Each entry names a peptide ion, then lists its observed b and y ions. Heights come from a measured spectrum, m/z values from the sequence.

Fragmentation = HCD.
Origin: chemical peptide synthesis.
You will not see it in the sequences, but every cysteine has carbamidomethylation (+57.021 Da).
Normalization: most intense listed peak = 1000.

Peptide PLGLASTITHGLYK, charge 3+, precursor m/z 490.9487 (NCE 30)
{147.113, 410} = y1
{211.144, 538} = b2
{268.166, 274} = b3
{309.174, 184} = y5++
{310.176, 205} = y2
{359.698, 211} = y6++
{381.250, 132} = b4
{416.240, 71} = y7++
{452.287, 142} = b5
{466.764, 110} = y8++
{480.282, 354} = y4
{510.280, 327} = y9++
{524.793, 181} = b11++
{539.319, 96} = b6
{545.798, 514} = y10++
{581.335, 41} = b12++
{602.340, 112} = y11++
{617.341, 381} = y5
{630.851, 1000} = y12++
{640.366, 136} = b7
{687.393, 417} = y13++
{718.388, 754} = y6
{753.451, 50} = b8
{831.472, 303} = y7
{932.520, 217} = y8
{1019.552, 327} = y9
{1090.589, 258} = y10

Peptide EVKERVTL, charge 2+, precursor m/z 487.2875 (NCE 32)
{132.102, 153} = y1
{229.118, 61} = b2
{233.150, 252} = y2
{321.682, 23} = b5++
{332.218, 9} = y3
{357.213, 69} = b3
{371.216, 40} = b6++
{373.232, 631} = y6++
{421.740, 522} = b7++
{422.766, 254} = y7++
{486.256, 56} = b4
{488.319, 306} = y4
{617.362, 858} = y5
{642.357, 41} = b5
{741.425, 23} = b6
{745.457, 1000} = y6
{842.473, 60} = b7
{844.525, 41} = y7

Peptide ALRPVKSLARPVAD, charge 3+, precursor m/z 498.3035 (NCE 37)
{134.045, 457} = y1
{185.128, 106} = b2
{205.082, 217} = y2
{219.645, 11} = b4++
{269.179, 14} = b5++
{304.150, 10} = y3
{333.227, 27} = b6++
{341.230, 724} = b3
{376.742, 366} = b7++
{401.203, 168} = y4
{433.285, 38} = b8++
{438.282, 93} = b4
{478.780, 27} = y9++
{537.351, 746} = b5
{546.854, 178} = b10++
{557.304, 139} = y5
{576.840, 9} = y11++
{595.380, 122} = b11++
{628.341, 1000} = y6
{644.914, 220} = b12++
{654.891, 88} = y12++
{665.446, 564} = b6
{680.433, 96} = b13++
{711.433, 68} = y13++
{741.425, 489} = y7
{752.478, 69} = b7
{828.457, 838} = y8
{936.599, 14} = b9
{956.552, 57} = y9

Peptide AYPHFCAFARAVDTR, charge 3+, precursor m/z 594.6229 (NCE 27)
{175.119, 18} = y1
{276.167, 1000} = y2
{332.160, 16} = b3
{469.219, 21} = b4
{583.790, 124} = y10++
{657.325, 434} = y11++
{725.854, 273} = y12++
{753.851, 405} = b13++
{774.380, 905} = y13++

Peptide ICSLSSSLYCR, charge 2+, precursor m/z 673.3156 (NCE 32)
{175.119, 77} = y1
{274.122, 293} = b2
{335.150, 59} = y2
{361.154, 206} = b3
{474.238, 5} = b4
{498.213, 106} = y3
{611.297, 91} = y4
{616.774, 24} = y10++
{698.329, 172} = y5
{785.361, 326} = y6
{872.393, 755} = y7
{985.477, 290} = y8
{1072.509, 1000} = y9
{1232.540, 125} = y10